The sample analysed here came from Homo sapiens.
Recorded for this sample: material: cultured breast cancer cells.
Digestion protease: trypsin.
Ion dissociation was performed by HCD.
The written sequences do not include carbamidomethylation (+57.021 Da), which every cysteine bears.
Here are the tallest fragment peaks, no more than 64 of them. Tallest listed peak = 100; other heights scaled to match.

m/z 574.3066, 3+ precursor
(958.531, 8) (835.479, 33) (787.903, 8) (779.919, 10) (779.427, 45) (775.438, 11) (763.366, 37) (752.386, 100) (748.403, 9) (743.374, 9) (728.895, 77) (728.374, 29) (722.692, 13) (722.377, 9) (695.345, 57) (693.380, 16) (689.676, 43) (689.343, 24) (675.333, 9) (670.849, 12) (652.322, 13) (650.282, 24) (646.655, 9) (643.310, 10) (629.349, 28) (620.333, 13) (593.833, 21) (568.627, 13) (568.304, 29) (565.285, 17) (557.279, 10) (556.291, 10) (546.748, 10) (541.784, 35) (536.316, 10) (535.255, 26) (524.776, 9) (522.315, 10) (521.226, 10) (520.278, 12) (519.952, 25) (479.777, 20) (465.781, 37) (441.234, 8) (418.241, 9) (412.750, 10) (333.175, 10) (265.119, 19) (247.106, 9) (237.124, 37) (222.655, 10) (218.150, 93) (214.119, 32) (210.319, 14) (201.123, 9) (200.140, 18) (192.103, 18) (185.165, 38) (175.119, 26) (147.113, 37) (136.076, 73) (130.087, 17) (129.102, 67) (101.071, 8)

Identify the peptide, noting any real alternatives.
  YTAKRQPILDAMDAK | 99%

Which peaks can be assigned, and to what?
imm. Q (101.071), y1-H2O (129.102), y1-NH3 (130.087), imm. Y (136.076), y1 (147.113), y2-H2O (200.140), y2-NH3 (201.123), y2 (218.150), a2 (237.124), b2-H2O (247.106), b2 (265.119), y3 (333.175), b8++ (479.777), y14+++ (519.952), y5 (535.255), b9++ (536.316), p-H2O+++ (568.304), p-NH3+++ (568.627), b10++ (593.833), y11-H2O++ (620.333), b11++ (629.349), y6 (650.282), y12++ (693.380), y13++ (728.895), b13-H2O++ (743.374), b6 (748.403), b13++ (752.386), y7 (763.366), y14++ (779.427), b14++ (787.903)